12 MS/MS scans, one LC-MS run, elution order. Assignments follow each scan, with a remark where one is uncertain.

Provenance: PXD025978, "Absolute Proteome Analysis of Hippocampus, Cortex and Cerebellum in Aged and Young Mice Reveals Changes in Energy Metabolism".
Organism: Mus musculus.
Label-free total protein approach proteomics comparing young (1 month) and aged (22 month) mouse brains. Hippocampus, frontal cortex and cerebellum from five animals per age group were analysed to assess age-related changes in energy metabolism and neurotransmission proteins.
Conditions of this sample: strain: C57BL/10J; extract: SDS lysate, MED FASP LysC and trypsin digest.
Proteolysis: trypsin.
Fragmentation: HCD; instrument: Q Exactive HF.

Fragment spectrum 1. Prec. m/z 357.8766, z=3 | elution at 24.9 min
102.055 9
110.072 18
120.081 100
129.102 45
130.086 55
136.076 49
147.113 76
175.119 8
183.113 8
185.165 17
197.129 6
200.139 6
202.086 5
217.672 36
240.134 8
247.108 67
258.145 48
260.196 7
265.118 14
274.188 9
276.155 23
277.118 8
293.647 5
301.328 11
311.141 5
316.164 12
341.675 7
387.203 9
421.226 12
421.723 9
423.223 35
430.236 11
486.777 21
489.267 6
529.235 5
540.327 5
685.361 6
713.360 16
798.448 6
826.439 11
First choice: VLQERDALK - 0.99
Precursor error: -0.4 ppm | Observed mass: 1070.608 Da
Labelled peaks: immonium E 102.06; y(1)-H2O 129.10; y(1)-NH3 130.09; y(1) 147.11; a(2) 185.17; y(2) 260.20; y(7)-H2O++ 421.23; y(7)-NH3++ 421.72; y(7)++ 430.24; y(8)++ 486.78; QERD internal 529.24

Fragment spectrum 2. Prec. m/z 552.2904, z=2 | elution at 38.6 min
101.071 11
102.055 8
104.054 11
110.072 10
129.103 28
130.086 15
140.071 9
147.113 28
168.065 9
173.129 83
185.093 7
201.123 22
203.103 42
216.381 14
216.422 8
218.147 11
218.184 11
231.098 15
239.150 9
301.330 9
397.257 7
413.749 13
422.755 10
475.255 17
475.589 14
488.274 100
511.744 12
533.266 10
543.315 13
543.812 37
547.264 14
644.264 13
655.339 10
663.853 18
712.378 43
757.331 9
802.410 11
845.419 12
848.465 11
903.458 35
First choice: TVTFEEHIK - 0.99
Precursor error: +0.3 ppm | Observed mass: 1102.566 Da
Labelled peaks: immonium E 102.06; immonium H 110.07; y(1)-H2O 129.10; y(1)-NH3 130.09; y(1) 147.11; a(2) 173.13; b(2) 201.12; y(3) 397.26; y(5) 655.34; y(6) 802.41; y(7) 903.46

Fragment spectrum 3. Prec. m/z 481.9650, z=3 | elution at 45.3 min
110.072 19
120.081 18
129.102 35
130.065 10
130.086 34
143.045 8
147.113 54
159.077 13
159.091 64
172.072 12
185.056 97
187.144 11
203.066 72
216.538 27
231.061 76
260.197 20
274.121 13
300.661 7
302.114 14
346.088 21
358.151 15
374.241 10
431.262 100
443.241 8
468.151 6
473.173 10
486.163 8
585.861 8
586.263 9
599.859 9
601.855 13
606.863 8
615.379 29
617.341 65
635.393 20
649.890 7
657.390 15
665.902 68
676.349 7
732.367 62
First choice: ITFIRNSRPLVK - 0.90
Precursor error: +0.7 ppm | Observed mass: 1442.873 Da
Labelled peaks: immonium F 120.08; y(1)-H2O 129.10; y(1)-NH3 130.09; y(1) 147.11; a(2) 187.14; b(10)++ 599.86; y(10)-NH3++ 606.86; y(10)++ 615.38; y(11)-NH3++ 657.39; y(11)++ 665.90
Probable co-eluting peptide: DDDWGNIK, 2+, precursor 481.72. Ions: b(2) 231.06; y(2) 260.20; b(3) 346.09; y(3) 374.24; y(4) 431.26; y(5) 617.34; y(6) 732.37

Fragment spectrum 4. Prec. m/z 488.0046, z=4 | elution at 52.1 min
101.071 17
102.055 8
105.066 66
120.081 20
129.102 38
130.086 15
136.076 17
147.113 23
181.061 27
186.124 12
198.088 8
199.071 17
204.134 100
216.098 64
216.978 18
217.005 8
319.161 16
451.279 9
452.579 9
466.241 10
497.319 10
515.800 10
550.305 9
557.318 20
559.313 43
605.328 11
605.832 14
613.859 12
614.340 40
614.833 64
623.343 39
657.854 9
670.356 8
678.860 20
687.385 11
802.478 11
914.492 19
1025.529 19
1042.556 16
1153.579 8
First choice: TGFSSDQIEQLHRRFK - 0.60
Observed mass: 1947.989 Da
Labelled peaks: immonium Q 101.07; immonium E 102.06; immonium F 120.08; y(1)-H2O 129.10; y(1)-NH3 130.09; y(1) 147.11; y(8)++ 557.32; y(9)++ 613.86

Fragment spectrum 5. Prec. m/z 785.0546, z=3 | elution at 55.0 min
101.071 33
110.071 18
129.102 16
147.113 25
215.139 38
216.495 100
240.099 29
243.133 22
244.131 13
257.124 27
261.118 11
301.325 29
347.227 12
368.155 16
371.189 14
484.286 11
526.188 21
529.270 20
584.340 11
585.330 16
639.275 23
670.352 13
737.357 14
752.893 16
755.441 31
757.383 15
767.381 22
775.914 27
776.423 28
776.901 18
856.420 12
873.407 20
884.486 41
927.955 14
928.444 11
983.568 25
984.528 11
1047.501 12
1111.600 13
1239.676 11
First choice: LEQQCQQQQQQVEGLTHSLK - 0.99
Precursor error: -3.1 ppm | Observed mass: 2352.142 Da
Labelled peaks: immonium Q 101.07; immonium H 110.07; y(1)-H2O 129.10; y(1) 147.11; a(2) 215.14; b(2) 243.13; y(3) 347.23; b(3) 371.19; y(4) 484.29; y(5) 585.33; y(7) 755.44; y(8) 884.49; y(16)++ 927.96; y(9) 983.57; b(18)++ 1047.50; y(10) 1111.60; y(11) 1239.68

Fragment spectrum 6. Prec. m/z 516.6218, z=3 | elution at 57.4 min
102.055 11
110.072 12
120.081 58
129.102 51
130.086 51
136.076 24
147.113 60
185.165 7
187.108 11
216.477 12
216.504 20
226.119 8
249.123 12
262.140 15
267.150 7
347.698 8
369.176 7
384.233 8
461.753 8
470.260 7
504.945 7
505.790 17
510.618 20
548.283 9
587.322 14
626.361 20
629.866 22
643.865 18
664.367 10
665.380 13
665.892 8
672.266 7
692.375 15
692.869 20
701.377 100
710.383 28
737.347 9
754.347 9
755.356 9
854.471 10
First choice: QRVIELDRYLDK - 0.99
Precursor error: -2.0 ppm | Observed mass: 1546.844 Da
Labelled peaks: immonium E 102.06; y(1)-H2O 129.10; y(1)-NH3 130.09; immonium Y 136.08; y(1) 147.11; y(2) 262.14; y(5)++ 347.70; b(3) 384.23; y(7)++ 461.75; b(8)++ 505.79; p-H2O+++ 510.62; LDRY internal 548.28; b(9)++ 587.32; b(5) 626.36; b(10)++ 643.87; b(11)-H2O++ 692.38; b(11)-NH3++ 692.87; b(11)++ 701.38; b(7) 854.47

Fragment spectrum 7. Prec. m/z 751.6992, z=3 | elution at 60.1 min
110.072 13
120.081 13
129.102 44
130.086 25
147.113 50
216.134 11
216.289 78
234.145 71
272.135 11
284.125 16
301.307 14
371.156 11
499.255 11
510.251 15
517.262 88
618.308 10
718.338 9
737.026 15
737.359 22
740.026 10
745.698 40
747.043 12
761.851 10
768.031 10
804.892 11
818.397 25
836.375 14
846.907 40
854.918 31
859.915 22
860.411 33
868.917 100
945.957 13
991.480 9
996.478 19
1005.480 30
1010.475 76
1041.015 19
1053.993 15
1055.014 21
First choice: RDYGEELRSPMTSLTPGESK - 0.90
Precursor error: +0.6 ppm | Observed mass: 2252.076 Da
Labelled peaks: y(1)-H2O 129.10; y(1)-NH3 130.09; y(1) 147.11; y(2)-H2O 216.13; y(2) 234.15; b(2) 272.14; PGE internal 284.13; PGES internal 371.16; y(5)-H2O 499.26; b(8)++ 510.25; y(5) 517.26; y(6) 618.31; b(12)++ 718.34; p-H2O+++ 745.70; b(13)++ 761.85; b(14)++ 818.40; b(15)-H2O++ 859.92; b(15)-NH3++ 860.41; b(15)++ 868.92; b(17)++ 945.96; y(18)++ 991.48; b(18)++ 1010.48; b(19)++ 1053.99

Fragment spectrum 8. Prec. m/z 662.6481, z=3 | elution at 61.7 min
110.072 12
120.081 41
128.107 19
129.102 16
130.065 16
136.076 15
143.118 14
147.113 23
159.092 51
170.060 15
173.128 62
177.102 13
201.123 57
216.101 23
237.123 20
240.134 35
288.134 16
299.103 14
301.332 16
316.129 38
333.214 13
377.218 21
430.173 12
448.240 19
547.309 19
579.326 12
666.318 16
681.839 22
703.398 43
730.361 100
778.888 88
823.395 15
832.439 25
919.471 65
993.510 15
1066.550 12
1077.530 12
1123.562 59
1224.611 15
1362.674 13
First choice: WENPPPSNAGLEDFERK - 0.99
Precursor error: -2.7 ppm | Observed mass: 1984.922 Da
Labelled peaks: immonium F 120.08; y(1)-H2O 129.10; y(1) 147.11; immonium W 159.09; a(2) 288.13; b(2) 316.13; b(3) 430.17; y(4) 579.33; y(12)++ 681.84; y(13)++ 730.36; y(14)++ 778.89; y(6) 823.40; y(8) 993.51; y(12) 1362.67
Probable co-eluting peptide: VTGFSEGVVDSVK, 2+, precursor 662.34. Ions: b(2) 201.12; y(3) 333.21; y(4) 448.24; y(5) 547.31; y(7) 703.40; y(8) 832.44; y(9) 919.47; y(10) 1066.55; y(11) 1123.56; y(12) 1224.61

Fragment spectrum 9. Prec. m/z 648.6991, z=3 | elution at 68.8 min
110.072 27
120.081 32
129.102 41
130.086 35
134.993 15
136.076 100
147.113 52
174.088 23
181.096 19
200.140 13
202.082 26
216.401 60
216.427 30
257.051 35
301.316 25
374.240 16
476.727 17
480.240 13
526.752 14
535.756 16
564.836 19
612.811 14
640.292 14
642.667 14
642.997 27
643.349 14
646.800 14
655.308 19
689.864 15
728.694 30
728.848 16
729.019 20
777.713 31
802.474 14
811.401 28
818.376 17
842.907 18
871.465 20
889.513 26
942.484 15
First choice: QPRTSLSTALSSGLERLK - 0.90
Precursor error: -2.3 ppm | Observed mass: 1943.075 Da
Labelled peaks: y(1)-H2O 129.10; y(1)-NH3 130.09; y(1) 147.11; y(3)-NH3++ 200.14; y(7) 802.47; b(8) 871.47; y(8) 889.51

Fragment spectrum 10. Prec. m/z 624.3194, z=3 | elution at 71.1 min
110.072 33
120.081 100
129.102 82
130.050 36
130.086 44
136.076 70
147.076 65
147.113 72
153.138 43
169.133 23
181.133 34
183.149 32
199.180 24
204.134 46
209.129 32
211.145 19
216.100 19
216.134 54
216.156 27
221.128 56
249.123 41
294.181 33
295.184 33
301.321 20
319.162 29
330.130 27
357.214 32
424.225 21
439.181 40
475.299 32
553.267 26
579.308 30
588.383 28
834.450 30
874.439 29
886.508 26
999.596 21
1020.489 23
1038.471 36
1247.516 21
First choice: ASISRDPFYDMLATRK - 0.90
Precursor error: -2.3 ppm | Observed mass: 1869.936 Da
Labelled peaks: immonium F 120.08; y(1)-H2O 129.10; y(1)-NH3 130.09; immonium Y 136.08; y(1) 147.11; y(4) 475.30; y(5) 588.38; y(7) 834.45; b(8) 874.44

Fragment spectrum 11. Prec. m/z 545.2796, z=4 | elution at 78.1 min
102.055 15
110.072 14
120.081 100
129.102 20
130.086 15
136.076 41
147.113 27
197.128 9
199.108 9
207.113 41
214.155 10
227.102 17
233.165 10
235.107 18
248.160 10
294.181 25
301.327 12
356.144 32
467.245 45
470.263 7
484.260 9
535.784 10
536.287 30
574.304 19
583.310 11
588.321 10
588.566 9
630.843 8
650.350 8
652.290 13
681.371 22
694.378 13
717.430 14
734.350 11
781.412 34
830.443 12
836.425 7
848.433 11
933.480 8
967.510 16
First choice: FLNRIADHPTLTFNEDFK - 0.90
Precursor error: -0.6 ppm | Observed mass: 2177.089 Da
Labelled peaks: immonium E 102.06; immonium H 110.07; immonium F 120.08; y(1)-H2O 129.10; y(1)-NH3 130.09; y(1) 147.11; PT internal 199.11; a(2) 233.17; y(2) 294.18; b(8)++ 484.26; b(10)-H2O++ 574.30; b(10)++ 583.31; b(11)-H2O++ 630.84; y(5) 652.29; b(12)-H2O++ 681.37; b(7) 830.44; b(8) 967.51

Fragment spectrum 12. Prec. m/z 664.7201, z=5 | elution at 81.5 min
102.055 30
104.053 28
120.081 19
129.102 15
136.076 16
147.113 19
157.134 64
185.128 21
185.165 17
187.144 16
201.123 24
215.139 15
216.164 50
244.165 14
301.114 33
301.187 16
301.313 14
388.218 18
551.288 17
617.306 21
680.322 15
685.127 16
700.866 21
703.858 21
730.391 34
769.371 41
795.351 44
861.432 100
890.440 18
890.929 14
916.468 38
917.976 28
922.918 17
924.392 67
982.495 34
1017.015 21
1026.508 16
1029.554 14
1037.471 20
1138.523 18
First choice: AIAGDEHRRSVVDSLDIESMTIEDEYSGPK - 0.99
Precursor error: -1.0 ppm | Observed mass: 3318.564 Da
Labelled peaks: immonium E 102.06; immonium M 104.05; y(1)-H2O 129.10; immonium Y 136.08; y(1) 147.11; a(2) 157.13; b(2) 185.13; TI-CO internal 187.14; SL internal 201.12; TI internal 215.14; y(2) 244.17; y(3) 301.19; y(4) 388.22; y(6) 680.32; b(13)++ 703.86; y(7) 795.35; b(16)++ 861.43; b(17)++ 917.98; y(8) 924.39; b(18)++ 982.50; y(9) 1037.47; y(10) 1138.52
Probable co-eluting peptide: DGQLWLCAPQAK, 2+, precursor 665.33. Ions: b(3) 301.11; y(6) 617.31; y(7) 730.39; y(8) 916.47; y(9) 1029.55